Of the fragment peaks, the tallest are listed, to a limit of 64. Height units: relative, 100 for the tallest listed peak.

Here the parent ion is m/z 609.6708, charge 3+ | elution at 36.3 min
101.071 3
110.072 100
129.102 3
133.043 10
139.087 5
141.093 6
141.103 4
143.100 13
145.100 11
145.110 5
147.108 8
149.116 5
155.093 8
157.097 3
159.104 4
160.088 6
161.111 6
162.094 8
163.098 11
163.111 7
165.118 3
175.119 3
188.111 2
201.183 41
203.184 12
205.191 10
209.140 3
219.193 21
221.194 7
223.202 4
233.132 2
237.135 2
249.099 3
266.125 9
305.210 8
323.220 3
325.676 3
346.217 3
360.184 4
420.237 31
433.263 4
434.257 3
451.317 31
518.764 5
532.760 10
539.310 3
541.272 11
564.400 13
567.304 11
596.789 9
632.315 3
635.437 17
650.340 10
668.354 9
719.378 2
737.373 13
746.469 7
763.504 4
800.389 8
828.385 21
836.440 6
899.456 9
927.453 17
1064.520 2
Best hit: [+304.2054]-DFTC[+57.0215]VHQALK[+304.2054] [0.99]
Elemental formula: C67[13C]14H131N21[15N]2O22S | Share of listed intensity explained: 56% | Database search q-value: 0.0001 | Source protein: Plasma protease C1 inhibitor (SERPING1, P05155) | Location: 202-211 | Species: Homo sapiens | Neutral mass: 1825.991 Da | Residues the ladder does not order: none
Ion assignments:
- 451.317: y1 +K[+304.2054]
- 564.400: y2 +L
- 635.437: y3 +A
- 763.504: y4 +Q
- 420.237: b1 +[+304.2054]-D
- 567.304: b2 +F
- 668.354: b3 +T
- 828.385: b4 +C[+57.0215]
- 927.453: b5 +V
- 1064.520: b6 +H
- 532.760: b6(2+)
- 596.789: b7(2+) +Q
- 632.315: b8(2+) +A
- 746.469: y4-NH3
- 650.340: b3-H2O
- 539.310: a2
- 800.389: a4
- 899.456: a5
- 209.140: int. VH-CO
- 237.135: int. VH
- 266.125: int. HQ
- 101.071: imm(Q)
- 110.072: imm(H)
- 133.043: imm(C(cam))
- 305.210: tag ion

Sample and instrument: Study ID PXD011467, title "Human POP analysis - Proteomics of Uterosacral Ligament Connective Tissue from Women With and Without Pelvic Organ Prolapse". The biological material was derived from Homo sapiens. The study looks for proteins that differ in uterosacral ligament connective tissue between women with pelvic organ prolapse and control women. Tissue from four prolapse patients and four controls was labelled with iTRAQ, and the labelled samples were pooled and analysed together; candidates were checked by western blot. Sample conditions: material: uterosacral ligament connective tissue. enzyme=trypsin. The data come from Q Exactive.